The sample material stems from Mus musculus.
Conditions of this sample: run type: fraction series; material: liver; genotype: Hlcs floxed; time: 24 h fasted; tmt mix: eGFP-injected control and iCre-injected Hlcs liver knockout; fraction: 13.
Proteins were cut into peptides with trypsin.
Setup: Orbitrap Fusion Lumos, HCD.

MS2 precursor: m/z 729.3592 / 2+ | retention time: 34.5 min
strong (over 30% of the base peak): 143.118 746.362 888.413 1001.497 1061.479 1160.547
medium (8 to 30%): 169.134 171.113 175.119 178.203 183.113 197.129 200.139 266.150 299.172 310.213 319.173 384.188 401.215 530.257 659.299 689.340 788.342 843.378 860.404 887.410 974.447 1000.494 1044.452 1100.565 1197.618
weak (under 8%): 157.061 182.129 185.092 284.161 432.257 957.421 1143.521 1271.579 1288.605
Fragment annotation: 175.12 -> y(1) +R | 401.22 -> y(3) +PE | 530.26 -> y(4) +E | 659.30 -> y(5) +E | 788.34 -> y(6) +E | 887.41 -> y(7) +V | 1000.49 -> y(8) +L | 384.19 -> y(3)-NH3 | 157.06 -> b(2)-H2O | 266.15 -> internal SPV-H2O | 284.16 -> internal SPV | 310.21 -> internal PVL
Top hit: SSSPVLVEEEPER (very high)
Mods: none | Chemical formula: C61H100N16O25 | Error: -0.5 ppm | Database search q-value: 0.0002 | Protein match: Phosphatase and actin regulator 4 (Phactr4, Q501J7) | Organism: Mus musculus | Neutral mass: 1456.704 Da | Order not fixed by the main ion series: S1-V5, P11-E12